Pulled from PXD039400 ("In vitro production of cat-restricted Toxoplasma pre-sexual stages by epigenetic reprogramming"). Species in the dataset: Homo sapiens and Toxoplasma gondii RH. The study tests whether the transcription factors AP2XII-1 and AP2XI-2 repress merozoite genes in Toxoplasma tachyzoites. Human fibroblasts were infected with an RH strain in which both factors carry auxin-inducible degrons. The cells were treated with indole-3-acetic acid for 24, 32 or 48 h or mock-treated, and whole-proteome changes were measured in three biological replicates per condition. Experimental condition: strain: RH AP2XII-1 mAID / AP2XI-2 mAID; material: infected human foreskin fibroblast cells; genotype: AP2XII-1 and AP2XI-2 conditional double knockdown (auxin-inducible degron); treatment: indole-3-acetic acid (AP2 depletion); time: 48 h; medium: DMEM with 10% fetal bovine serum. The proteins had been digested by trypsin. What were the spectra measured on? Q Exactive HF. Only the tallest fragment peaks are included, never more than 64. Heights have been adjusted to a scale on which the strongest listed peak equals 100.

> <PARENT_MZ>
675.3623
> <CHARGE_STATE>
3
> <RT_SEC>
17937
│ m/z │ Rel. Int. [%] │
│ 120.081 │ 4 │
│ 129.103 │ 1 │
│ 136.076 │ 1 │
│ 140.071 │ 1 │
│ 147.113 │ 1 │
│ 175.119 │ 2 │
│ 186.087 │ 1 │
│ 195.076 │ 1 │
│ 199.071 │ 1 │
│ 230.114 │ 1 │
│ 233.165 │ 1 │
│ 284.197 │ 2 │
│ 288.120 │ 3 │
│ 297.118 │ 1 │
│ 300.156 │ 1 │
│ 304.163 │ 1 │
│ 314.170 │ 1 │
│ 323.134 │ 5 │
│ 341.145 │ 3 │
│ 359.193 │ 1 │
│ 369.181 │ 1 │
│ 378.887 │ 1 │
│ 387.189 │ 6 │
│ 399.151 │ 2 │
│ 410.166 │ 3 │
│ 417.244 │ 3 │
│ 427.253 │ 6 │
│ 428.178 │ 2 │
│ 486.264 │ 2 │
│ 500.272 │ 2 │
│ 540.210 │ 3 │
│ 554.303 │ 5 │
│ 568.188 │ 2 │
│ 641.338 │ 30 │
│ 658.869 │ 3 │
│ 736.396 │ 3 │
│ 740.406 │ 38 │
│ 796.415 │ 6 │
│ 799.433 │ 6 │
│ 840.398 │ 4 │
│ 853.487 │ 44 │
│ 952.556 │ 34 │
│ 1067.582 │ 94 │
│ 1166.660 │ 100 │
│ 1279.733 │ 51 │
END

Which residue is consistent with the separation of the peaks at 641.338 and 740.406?
Gap of 99.068 observed, consistent with residue mass 99.068 for valine (V).

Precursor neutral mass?
2023.065 Da [(m/z − 1.00728) × 3].

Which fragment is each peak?
- y1, 175.119
- y2, 304.163
- y3, 417.244
- y4, 554.303
- y5, 641.338
- y6, 740.406
- y7, 853.487
- y7++, 427.253
- y8, 952.556
- y9, 1067.582
- y10, 1166.660
- y11, 1279.733
- b3-H2O, 341.145
- b4-H2O, 428.178
- b8-H2O, 840.398
- internal TQ, 230.114
- internal AVI, 284.197
- internal SEA, 288.120
- internal EAV, 300.156
- internal VDV, 314.170
- internal SEAV, 387.189

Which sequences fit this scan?
ETQSEAVIVDVLVSHLER (very strong)

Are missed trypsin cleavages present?
None.

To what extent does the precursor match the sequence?
The theoretical value, m/z 675.3601, yields a relative error of +3.2 ppm.